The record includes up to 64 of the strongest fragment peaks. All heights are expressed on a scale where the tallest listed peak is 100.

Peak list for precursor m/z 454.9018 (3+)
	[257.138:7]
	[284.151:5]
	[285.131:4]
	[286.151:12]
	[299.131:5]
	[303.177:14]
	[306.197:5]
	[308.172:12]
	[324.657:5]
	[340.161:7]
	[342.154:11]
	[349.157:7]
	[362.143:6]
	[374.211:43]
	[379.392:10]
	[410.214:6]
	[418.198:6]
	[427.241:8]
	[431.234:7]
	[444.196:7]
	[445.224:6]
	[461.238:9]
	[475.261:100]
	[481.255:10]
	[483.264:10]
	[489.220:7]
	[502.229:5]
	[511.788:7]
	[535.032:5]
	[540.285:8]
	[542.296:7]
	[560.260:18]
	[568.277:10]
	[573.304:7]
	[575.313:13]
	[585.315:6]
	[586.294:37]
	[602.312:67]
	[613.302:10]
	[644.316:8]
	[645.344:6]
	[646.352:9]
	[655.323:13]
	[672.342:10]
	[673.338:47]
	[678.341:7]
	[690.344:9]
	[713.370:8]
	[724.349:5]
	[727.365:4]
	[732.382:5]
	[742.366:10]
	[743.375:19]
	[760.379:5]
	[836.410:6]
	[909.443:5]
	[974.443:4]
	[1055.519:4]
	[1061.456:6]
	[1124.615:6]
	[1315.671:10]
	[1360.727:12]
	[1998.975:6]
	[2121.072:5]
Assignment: IGHFFASQTAQR
Estimated confidence: almost certain, 99%
Modifications: none
Formula: C61H91N19O17
Mass error: -0.3 ppm
Intensity explained: 57%
Bonds covered: 7 of 11
Taxon: Mus musculus
Observed mass: 1361.684 Da
Specificity: one end was not made by the enzyme
Order not fixed by the main ion series: I1-H3, Q11-R12
Peak identities: 303.18: y2+, 374.21: y3+, 475.26: y4+, 690.34: y6+, 1055.52: y9+, 308.17: b3+, 602.31: b5+, 673.34: b6+, 760.38: b7+, 286.15: y2-NH3+, 585.32: y5-H2O+, 586.29: y5-NH3+, 672.34: y6-H2O+, 743.38: y7-H2O+, 655.32: b6-H2O+, 742.37: b7-H2O+, 732.38: a7+, 342.15: GHF internal, 489.22: GHFF internal

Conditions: The sample was obtained from Mus musculus. Sample details: treatment: proximity-dependent biotinylation of Lima1 interactors; extract: anti-biotin antibody enrichment of biotinylated peptides. The protease here was trypsin. These spectra were measured on timsTOF Pro. The software merged each recognised isotope cluster into one peak at charge 1.